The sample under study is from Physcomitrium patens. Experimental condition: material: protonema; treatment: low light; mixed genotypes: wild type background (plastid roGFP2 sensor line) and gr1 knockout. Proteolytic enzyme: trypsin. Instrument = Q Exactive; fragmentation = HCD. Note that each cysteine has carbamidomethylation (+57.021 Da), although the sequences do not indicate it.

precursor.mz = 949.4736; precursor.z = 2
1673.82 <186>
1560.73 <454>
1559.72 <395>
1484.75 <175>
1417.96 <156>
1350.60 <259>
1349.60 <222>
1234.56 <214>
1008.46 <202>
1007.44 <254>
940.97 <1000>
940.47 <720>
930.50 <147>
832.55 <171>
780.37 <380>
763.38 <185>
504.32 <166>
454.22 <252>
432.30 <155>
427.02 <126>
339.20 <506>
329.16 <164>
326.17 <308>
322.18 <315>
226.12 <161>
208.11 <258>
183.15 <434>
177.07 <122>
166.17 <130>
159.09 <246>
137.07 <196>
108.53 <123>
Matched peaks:
763.38,y7+
1007.44,y9+ +ED
1234.56,y11+ +QV
1349.60,y12+ +D
1559.72,y14+ +PI
780.37,y14++
226.12,b2+ +QP
339.20,b3+ +I
208.11,b2-H2O+
322.18,b3-NH3+
940.47,precursor-H2O++
940.97,precursor-NH3++
326.17,int(PID)
454.22,int(PIDQ)
1350.60,y12+ M+1
1560.73,y14+ M+1
Sequences that fit:
* QPIPIDQVEDASGIMER	90%
Formula: C80H132N22O29S
Theoretical neutral mass: 1896.9251 Da
Species: Physcomitrium patens